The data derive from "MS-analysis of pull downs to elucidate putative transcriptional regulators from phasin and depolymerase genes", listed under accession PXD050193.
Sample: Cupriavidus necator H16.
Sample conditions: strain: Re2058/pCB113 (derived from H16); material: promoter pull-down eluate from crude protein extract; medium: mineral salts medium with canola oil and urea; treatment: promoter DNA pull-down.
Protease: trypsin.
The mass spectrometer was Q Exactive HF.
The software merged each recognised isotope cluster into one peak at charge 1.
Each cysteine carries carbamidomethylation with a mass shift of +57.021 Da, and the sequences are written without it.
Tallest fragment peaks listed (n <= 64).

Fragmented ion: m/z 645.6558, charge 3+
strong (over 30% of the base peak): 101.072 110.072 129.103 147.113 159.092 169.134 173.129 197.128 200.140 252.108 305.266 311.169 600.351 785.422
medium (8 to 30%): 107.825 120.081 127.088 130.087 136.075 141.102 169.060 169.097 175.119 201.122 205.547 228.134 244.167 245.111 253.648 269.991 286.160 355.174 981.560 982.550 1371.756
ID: NHPTM[Oxidation]QGTAPVNAPAWVK [very likely]
Formula: C85H131N25O25S
Theoretical neutral mass: 1933.9469 Da
Precursor mass error: -0.7 ppm
Explained intensity: 42%
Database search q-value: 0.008
Source protein: Phosphoenolpyruvate carboxykinase [GTP] (pepck, Q0K5F4)
Taxon: Cupriavidus necator
Peak identities: 101.072: Q immonium; 110.072: H immonium; 129.103: y(1)-H2O; 130.087: y(1)-NH3; 147.113: y(1); 159.092: W immonium; 252.108: b(2); 355.174: PAW internal; 600.351: y(5); 785.422: y(7); 981.560: y(9)